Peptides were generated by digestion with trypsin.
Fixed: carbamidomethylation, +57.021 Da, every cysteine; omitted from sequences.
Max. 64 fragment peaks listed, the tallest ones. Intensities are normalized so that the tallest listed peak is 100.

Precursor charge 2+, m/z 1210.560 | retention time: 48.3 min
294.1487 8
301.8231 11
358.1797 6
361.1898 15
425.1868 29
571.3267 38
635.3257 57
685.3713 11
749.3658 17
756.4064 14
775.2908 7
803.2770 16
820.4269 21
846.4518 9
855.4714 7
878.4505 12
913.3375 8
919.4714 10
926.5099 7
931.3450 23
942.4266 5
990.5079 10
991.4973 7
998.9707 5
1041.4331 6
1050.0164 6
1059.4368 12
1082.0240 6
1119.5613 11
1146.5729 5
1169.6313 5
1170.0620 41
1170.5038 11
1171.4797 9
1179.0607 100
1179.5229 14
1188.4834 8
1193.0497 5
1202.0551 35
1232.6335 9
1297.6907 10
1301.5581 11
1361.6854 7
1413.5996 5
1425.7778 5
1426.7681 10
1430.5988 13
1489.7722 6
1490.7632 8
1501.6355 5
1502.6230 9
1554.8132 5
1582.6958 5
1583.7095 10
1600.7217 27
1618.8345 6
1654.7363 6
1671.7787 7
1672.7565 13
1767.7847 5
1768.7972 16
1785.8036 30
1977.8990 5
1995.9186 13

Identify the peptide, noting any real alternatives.
EEYEDHQKELEAVANPIMM[Oxidation]K
Confidence in the match: fairly high
Alternatives: EEYEDHQKELEAVANPIM[Oxidation]MK - very low
Too few site-determining ions to place the modification firmly.

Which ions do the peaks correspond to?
{"y2": 294.1487, "y3-CH4SO": 361.1898, "y3": 425.1868, "y5-CH4SO": 571.3267, "y5": 635.3257, "y6-CH4SO": 685.3713, "y6": 749.3658, "y7-CH4SO": 756.4064, "a6": 775.2908, "b6": 803.2770, "y8-CH4SO": 855.4714, "b7-H2O": 913.3375, "y8": 919.4714, "y9-CH4SO": 926.5099, "b7": 931.3450, "y9": 990.5079, "b8-H2O": 1041.4331, "b8": 1059.4368, "y10": 1119.5613, "b9": 1188.4834, "p-NH3++": 1202.0551, "y11": 1232.6335, "b10": 1301.5581, "y12": 1361.6854, "b11-NH3": 1413.5996, "y13-CH4SO": 1425.7778, "b11": 1430.5988, "y13": 1489.7722, "y13 isotope": 1490.7632, "b12": 1501.6355, "b13-H2O": 1582.6958, "b13-NH3": 1583.7095, "b13": 1600.7217, "b14-NH3": 1654.7363, "b14": 1671.7787, "b15-H2O": 1767.7847, "b15-NH3": 1768.7972, "b15": 1785.8036, "b17-H2O": 1977.8990, "b17": 1995.9186}

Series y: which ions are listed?
y2, y3, y5, y6, y8, y9, y10, y11, y12 and y13.

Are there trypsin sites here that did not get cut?
1 missed, following K8.

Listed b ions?
b6, b7, b8, b9, b10, b11, b12, b13, b14, b15 and b17.